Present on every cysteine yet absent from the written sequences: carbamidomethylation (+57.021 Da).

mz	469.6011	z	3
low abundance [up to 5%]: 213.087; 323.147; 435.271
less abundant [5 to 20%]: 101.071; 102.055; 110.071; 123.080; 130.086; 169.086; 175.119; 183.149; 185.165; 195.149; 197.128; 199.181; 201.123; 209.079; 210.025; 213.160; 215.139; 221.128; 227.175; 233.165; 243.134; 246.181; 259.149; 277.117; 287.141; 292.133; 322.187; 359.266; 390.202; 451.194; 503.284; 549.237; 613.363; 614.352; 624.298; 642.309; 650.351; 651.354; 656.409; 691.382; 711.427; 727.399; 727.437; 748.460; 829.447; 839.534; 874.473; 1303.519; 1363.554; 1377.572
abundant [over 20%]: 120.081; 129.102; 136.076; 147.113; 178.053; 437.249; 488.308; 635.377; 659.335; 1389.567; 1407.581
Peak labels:
102.055: E immonium
120.081: F immonium
129.102: y1-H2O
130.086: y1-NH3
147.113: y1
246.181: y2
359.266: y3
390.202: int LFE
488.308: y4
503.284: int LFEI
635.377: y5
642.309: b6-NH3
659.335: b6
748.460: y6
Match: LKSDTNLFEIVK (high)
Modified residues: none
Chemical formula: C64H107N15O20
Theoretical neutral mass: 1405.7817 Da
Mass error: -0.1 ppm
Intensity explained: 35%
Cleavages seen: 6 of 11

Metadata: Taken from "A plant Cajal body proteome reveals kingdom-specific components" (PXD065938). The sample was taken from Nicotiana benthamiana. Conditions of this sample: material: leaf nuclear fractions and isolated Cajal bodies; extract: fluorescence-activated sorted nuclei and particles, crosslink reversed; method: label-free, Orbitrap Exploris 480, top20 HCD; pooled peak list. The peptides come from proteins digested with trypsin. Note that fragments of known charge are reported as if singly charged.